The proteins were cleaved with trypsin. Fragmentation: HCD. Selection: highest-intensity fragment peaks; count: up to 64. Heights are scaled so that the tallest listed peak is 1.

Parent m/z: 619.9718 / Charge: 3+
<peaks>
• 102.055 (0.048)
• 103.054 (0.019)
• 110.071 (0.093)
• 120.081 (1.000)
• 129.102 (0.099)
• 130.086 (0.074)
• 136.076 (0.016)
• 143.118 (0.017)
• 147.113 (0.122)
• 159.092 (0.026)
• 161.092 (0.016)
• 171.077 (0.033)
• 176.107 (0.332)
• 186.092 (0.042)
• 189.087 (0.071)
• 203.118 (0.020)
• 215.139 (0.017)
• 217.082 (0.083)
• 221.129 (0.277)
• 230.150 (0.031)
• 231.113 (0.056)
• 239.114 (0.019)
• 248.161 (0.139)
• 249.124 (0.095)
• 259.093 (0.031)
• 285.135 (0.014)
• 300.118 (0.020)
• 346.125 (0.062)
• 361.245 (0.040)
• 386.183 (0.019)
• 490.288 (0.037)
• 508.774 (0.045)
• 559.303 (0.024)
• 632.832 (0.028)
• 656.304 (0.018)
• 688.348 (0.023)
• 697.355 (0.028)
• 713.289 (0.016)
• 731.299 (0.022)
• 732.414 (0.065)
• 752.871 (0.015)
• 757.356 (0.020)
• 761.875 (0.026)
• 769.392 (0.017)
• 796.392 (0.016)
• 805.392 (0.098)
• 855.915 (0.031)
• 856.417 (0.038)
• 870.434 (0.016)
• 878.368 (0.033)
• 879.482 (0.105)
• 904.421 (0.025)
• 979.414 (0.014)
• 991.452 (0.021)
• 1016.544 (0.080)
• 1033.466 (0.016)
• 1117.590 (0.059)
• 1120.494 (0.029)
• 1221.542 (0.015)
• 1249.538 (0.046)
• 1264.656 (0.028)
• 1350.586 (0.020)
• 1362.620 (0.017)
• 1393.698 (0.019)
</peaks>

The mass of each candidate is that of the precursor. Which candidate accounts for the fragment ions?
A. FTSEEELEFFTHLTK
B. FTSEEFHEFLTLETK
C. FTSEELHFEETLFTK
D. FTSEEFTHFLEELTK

It's D: FTSEEFTHFLEELTK. The number of matched b and y ions is 11 for A, 14 for B, 14 for C and 19 for D.

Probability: 0.99
Fragment assignments: imm F 120.08, a(2) 221.13, y(2) 248.16, y(1) 147.11, y(7) 879.48, y(1)-H2O 129.10, y(13)^2 805.39, b(2) 249.12, imm H 110.07, int SE 217.08, y(8) 1016.54, y(1)-NH3 130.09, int TS 189.09, y(6) 732.41, int SEE 346.13, y(9) 1117.59, b(2)-H2O 231.11, imm E 102.06, y(8)^2 508.77, y(3) 361.25, y(14)^2 iso1 856.42, y(4) 490.29, int TS-H2O 171.08, int EE 259.09, y(14)^2 855.92, y(2)-H2O 230.15, y(10) 1264.66, y(10)^2 632.83, y(11)^2 697.36, y(12)^2 761.88, y(9)^2 559.30, y(11)-H2O^2 688.35, int FTH 386.18, int TH 239.11, y(11) 1393.70, int LT 215.14, int TS-CO 161.09, y(13)-H2O^2 796.39, y(12)-H2O^2 752.87, int HF 285.14, b(8) 979.41